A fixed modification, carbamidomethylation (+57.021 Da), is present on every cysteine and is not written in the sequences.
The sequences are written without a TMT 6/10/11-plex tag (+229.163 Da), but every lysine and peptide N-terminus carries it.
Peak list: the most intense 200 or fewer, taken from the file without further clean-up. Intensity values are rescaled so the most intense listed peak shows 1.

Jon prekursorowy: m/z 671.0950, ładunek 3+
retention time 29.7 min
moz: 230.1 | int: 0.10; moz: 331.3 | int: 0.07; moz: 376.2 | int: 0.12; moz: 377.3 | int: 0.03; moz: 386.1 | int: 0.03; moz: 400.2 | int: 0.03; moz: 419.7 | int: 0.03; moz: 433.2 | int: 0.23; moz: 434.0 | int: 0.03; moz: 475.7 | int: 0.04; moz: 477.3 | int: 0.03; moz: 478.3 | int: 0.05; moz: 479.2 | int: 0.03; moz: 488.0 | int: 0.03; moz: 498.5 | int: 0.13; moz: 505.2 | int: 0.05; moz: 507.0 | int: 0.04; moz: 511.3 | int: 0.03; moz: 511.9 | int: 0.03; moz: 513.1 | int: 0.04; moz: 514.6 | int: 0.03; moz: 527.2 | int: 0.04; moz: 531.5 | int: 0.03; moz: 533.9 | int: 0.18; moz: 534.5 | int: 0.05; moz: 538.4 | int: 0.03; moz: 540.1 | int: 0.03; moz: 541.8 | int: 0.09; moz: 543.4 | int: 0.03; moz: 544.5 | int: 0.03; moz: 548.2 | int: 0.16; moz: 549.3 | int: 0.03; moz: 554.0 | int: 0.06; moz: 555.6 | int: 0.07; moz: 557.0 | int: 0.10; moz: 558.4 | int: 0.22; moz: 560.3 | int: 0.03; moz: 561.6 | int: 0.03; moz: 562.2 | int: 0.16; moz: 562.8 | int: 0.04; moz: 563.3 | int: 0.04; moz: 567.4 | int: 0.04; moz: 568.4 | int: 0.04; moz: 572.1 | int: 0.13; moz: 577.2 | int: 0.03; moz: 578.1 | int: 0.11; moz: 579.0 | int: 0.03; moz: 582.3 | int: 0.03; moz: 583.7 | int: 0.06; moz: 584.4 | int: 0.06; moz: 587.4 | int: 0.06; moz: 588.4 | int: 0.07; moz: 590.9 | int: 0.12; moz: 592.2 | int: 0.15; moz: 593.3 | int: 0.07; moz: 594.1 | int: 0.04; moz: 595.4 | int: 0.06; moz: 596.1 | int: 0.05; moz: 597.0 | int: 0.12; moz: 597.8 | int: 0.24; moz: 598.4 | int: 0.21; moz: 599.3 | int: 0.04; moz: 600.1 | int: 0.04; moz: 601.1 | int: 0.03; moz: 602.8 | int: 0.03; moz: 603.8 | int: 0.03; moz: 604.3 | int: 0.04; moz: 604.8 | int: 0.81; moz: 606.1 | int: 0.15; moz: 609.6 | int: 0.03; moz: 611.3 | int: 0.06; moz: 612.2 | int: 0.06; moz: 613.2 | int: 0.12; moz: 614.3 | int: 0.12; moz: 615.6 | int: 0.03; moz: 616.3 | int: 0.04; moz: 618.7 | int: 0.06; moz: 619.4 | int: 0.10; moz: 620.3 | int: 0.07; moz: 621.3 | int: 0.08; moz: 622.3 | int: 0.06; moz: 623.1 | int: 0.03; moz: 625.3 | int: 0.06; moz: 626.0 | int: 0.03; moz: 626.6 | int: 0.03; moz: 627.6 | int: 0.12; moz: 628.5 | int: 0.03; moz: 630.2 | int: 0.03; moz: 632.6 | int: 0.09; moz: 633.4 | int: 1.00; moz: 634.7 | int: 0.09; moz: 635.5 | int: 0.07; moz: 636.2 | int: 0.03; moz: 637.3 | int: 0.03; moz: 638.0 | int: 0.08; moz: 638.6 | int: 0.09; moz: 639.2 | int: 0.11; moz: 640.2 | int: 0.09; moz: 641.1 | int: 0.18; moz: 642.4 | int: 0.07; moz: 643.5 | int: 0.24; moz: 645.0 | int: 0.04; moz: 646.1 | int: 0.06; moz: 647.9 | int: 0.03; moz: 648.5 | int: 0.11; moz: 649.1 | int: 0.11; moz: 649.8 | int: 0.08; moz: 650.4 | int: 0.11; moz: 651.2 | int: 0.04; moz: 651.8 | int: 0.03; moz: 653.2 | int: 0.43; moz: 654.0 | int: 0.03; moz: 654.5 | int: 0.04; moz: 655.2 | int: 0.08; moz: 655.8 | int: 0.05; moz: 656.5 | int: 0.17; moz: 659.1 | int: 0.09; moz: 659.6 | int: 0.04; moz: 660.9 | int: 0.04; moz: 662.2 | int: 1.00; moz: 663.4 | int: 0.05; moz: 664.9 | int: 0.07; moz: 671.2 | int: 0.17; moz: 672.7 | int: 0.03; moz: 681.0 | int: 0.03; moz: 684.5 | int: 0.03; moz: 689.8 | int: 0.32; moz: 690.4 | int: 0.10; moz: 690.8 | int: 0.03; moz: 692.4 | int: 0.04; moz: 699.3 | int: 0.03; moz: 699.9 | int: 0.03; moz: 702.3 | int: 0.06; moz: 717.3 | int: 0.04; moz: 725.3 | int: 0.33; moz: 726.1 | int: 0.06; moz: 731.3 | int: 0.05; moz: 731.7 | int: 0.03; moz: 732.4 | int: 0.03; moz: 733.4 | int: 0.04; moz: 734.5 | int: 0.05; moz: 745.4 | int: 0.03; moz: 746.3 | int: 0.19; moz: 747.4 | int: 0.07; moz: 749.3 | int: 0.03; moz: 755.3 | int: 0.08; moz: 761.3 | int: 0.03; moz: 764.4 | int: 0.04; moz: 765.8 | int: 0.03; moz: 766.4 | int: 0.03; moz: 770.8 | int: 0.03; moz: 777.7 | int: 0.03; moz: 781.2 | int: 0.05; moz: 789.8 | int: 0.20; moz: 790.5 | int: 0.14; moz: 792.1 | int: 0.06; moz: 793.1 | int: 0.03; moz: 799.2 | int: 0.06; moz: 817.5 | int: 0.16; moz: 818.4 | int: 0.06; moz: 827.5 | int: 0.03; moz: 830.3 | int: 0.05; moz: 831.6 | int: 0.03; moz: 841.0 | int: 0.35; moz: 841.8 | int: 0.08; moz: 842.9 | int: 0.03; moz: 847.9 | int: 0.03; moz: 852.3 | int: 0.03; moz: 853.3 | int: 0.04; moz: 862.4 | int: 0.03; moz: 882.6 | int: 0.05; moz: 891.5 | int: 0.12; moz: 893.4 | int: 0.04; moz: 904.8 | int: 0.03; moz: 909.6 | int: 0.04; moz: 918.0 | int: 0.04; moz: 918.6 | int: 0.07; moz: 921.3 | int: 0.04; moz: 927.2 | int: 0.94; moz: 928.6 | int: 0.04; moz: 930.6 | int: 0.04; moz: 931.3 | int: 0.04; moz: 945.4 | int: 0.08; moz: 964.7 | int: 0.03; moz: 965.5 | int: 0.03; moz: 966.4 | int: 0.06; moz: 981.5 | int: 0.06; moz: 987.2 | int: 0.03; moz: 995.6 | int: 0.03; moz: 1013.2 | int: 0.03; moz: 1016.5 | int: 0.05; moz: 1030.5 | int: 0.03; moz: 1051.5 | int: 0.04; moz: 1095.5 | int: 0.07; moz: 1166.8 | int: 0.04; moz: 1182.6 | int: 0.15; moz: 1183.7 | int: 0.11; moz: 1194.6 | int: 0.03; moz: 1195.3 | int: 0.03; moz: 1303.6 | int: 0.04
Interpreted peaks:
  376.2 y1
  377.3 y1 isotope
  433.2 y2
  434.0 y2 isotope
  498.5 b5²⁺
  533.9 b6²⁺
  562.2 y3
  597.8 b7²⁺
  604.8 y10-H2O²⁺
  633.4 b8²⁺
  689.8 b9²⁺
  725.3 b10²⁺
  746.3 y5
  747.4 y5 isotope
  789.8 b11²⁺
  817.5 y6
  841.0 y12²⁺
  945.4 y7
  995.6 b5
  1016.5 y8
  1194.6 b7
Candidates, best first:
#1 TPKPIAQALAEGK | almost certain
Mods: only the fixed ones
Formula: C83[13C]12H162N19[15N]3O24
Cleavages seen: 9 of 12
Protein match: DNA-binding protein StpA (stpA, P0ACG2)
Residues: 115-127
Species: Escherichia coli

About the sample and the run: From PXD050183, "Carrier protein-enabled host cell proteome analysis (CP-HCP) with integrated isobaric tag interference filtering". The sample derives from Escherichia coli. The sample: strain: DH5-alpha; material: cell lysate digest; medium: LB broth. The protease here was trypsin. The measurements used Orbitrap Fusion as the mass spectrometer and CID for fragmentation. The fragment scans are low resolution (about ±0.5 m/z).